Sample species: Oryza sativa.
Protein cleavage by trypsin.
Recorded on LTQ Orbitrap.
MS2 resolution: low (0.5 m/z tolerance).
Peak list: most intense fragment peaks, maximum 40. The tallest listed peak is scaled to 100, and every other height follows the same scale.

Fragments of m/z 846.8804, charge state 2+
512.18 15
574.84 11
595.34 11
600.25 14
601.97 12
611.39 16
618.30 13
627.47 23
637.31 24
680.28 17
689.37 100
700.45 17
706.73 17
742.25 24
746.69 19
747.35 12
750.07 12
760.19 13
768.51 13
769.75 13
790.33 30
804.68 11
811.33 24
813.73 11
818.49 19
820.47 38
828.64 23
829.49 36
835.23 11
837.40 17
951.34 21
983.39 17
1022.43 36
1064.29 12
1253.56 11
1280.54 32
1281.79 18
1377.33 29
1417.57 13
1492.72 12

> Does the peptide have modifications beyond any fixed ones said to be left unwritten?
No modification to report.

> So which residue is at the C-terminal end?
The residue is lysine (K).

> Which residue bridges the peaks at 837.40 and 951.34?
That is a gap of 113.94, so it matches asparagine (N) (residue mass 114.04).

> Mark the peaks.
611.39 (b6-H2O), 637.31 (y5), 689.37 (y12 2+), 742.25 (b7), 746.69 (y13 2+), 750.07 (y6), 790.33 (y14 2+), 837.40 (y7), 951.34 (y8), 1064.29 (y9), 1280.54 (y11), 1377.33 (y12), 1417.57 (b13), 1492.72 (y13)

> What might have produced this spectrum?
1. ISDPSELNSLMDDEK	confident, 99%